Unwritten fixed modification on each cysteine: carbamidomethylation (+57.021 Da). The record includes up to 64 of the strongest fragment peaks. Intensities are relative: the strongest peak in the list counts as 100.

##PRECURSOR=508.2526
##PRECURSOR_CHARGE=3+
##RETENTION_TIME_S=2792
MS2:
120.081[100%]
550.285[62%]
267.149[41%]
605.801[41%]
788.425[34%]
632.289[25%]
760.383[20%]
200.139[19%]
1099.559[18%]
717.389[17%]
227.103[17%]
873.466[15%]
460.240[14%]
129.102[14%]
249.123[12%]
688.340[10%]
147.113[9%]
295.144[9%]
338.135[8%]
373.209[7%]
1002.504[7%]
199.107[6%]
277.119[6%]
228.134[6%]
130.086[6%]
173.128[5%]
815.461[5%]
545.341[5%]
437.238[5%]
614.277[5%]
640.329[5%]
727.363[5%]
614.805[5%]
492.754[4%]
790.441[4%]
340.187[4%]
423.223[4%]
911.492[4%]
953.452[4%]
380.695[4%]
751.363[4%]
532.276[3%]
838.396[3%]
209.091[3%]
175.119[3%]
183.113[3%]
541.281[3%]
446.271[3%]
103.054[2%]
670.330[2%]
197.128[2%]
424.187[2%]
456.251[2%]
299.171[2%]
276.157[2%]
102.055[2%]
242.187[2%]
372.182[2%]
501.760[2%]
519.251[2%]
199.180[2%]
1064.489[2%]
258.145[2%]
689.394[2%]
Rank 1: FFEPEIKGDSPEK (high)
Elemental formula: C70H103N15O23
Error: +0.6 ppm
Observed mass: 1521.736 Da
Peaks accounted for: imm. F 120.081; y10(2+) 550.285; a2 267.149; y11-H2O(2+) 605.801; y6 632.289; y7 760.383; y10 1099.559; internal-EP 227.103; y8 873.466; y4 460.240; y1-H2O 129.102; internal-FE-CO 249.123; y12(2+) 688.340; y1 147.113; b2 295.144; y3 373.209; y9 1002.504; internal-EP-CO 199.107; internal-FE 277.119; y1-NH3 130.086; y8(2+) 437.238; y6-H2O 614.277; internal-PEIKGD 640.329; y11(2+) 614.805; y9-H2O(2+) 492.754; internal-PEI 340.187; y7(2+) 380.695; internal-EP-H2O 209.091; y10-H2O(2+) 541.281; b3 424.187; y2 276.157; imm. E 102.055; internal-IK 242.187; y7-NH3(2+) 372.182; y9(2+) 501.760; y2-H2O 258.145

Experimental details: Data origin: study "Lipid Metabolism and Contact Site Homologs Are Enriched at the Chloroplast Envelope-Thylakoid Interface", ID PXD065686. The sample was taken from Lathyrus oleraceus. Experimental condition: material: chloroplast membrane fraction; extract: sucrose gradient membrane fraction, in-gel tryptic digest. Enzyme used for proteolysis: trypsin. These spectra were measured on Orbitrap Eclipse.